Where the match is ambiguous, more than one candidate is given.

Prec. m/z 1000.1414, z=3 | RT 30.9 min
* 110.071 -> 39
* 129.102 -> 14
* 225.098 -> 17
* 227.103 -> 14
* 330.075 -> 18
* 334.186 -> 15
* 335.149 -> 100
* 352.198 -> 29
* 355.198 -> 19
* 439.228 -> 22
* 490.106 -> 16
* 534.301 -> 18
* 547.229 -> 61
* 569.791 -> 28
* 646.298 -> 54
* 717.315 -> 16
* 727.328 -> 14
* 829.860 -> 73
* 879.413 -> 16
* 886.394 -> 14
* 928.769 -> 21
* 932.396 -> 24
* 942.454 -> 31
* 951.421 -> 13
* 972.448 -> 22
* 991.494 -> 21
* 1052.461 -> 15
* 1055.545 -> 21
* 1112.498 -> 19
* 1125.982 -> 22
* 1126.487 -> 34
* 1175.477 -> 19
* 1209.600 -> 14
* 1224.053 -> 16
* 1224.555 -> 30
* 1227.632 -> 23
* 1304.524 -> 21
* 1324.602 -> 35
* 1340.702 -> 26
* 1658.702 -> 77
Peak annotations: 335.149: y2; 547.229: y4; 646.298: y5; 932.396: y8; 1175.477: y10; 1304.524: y11; 1658.702: y14; 829.860: y14++; 886.394: y15++; 972.448: y17++; 1224.053: y22++; 928.769: y25+++; 352.198: b3; 439.228: b4; 942.454: b9; 1055.545: b10; 1227.632: b12; 1340.702: b13; 334.186: b3-H2O; 534.301: b5-H2O; 569.791: b11-H2O++; 1209.600: b12-H2O; 225.098: internal-HS; 227.103: internal-PE; 355.198: internal-PEK; 727.328: internal-PEKENE; 110.071: imm H; 1224.555: y22++ M+1
Likeliest peptide: LTHSLSTSDITAIPEKENEGNDVPDC[Carbamidomethyl]R - 99%
Mods: carbamidomethylation on C26 | Formula: C123H200N36O49S | Intensity explained: 78% | Neutral mass: 2997.402 Da | Order taken from the database: L1-T2, S6-D9, T11-A12, P14-K16, N18-E19, G20-D22, P24-D25, C26-R27

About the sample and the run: Experimental condition: run type: standard. The experiment used HCD for fragmentation. Material: synthetic peptides.